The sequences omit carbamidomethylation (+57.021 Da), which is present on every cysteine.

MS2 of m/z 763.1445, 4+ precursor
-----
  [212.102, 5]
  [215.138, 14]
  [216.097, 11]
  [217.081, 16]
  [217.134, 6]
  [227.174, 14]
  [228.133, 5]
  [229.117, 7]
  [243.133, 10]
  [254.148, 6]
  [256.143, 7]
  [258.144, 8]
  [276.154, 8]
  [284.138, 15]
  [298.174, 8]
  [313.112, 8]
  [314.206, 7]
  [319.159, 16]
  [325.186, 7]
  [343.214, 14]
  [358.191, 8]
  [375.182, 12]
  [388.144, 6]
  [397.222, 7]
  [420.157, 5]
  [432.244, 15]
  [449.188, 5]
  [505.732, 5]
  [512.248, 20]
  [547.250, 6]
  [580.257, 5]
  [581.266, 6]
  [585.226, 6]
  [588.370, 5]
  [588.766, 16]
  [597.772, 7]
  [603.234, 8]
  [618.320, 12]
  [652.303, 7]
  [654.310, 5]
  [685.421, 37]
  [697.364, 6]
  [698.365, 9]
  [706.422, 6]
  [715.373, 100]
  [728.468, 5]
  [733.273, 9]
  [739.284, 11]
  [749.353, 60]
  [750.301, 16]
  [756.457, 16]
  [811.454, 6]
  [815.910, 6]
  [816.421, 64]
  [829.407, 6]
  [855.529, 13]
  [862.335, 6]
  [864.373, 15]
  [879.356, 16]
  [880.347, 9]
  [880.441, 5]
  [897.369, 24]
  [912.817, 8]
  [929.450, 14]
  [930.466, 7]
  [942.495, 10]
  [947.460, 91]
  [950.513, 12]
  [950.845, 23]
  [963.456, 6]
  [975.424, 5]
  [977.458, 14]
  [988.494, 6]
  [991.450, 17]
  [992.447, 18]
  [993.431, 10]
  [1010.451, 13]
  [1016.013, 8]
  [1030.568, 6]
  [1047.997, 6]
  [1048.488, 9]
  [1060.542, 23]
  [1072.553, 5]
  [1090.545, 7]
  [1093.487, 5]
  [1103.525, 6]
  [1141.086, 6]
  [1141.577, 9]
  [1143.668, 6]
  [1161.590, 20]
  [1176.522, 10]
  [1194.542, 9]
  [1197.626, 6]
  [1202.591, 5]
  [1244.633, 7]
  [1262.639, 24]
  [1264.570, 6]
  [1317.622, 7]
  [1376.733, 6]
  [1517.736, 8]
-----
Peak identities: y6 749.353; y7 864.373; b2 227.174; y8 977.458; y6^2 375.182; b9 942.495; b7 698.365; y9 1090.545; b3 314.206; y5 652.303; b8 811.454; y4 581.266
Peptide: LLSPESALMLLEAQAATGYIIDPAYNER (fairly confident)
Modifications: none
Molecular formula: C136H217N33O44S
Theoretical neutral mass: 3048.5478 Da
Error: +0.4 ppm
Cleavages seen: 11 of 27
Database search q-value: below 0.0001
Precursor neutral mass: 3048.549 Da

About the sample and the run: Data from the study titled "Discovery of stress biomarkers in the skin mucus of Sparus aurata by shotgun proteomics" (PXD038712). The sample was taken from Sparus aurata. Sample details: material: skin mucus; treatment: hypoxia. Proteins were proteolysed with trypsin. What were the spectra measured on? Q Exactive.